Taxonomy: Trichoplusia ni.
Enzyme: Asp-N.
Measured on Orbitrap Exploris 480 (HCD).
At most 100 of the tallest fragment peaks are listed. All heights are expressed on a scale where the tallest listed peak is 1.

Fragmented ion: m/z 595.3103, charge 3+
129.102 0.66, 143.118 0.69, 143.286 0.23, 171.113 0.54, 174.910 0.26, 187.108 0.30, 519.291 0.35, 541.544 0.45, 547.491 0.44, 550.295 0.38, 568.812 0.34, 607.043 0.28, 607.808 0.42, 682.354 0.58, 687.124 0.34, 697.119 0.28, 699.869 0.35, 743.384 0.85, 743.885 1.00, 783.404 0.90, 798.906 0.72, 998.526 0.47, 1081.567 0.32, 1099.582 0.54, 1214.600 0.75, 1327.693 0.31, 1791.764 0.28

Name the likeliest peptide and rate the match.
VAQSAIDTSKTYATTAR
Estimated probability: 99%

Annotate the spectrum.
143.118 is a(2), 171.113 is b(2), 519.291 is y(5), 550.295 is y(10)++, 607.808 is y(11)++, 682.354 is y(6), 699.869 is y(13)++, 743.384 is y(14)++, 743.885 is y(14)++ 13C, 783.404 is y(7), 798.906 is y(15)-NH3++, 998.526 is y(9), 1081.567 is y(10)-H2O, 1099.582 is y(10), 1214.600 is y(11), 1327.693 is y(12)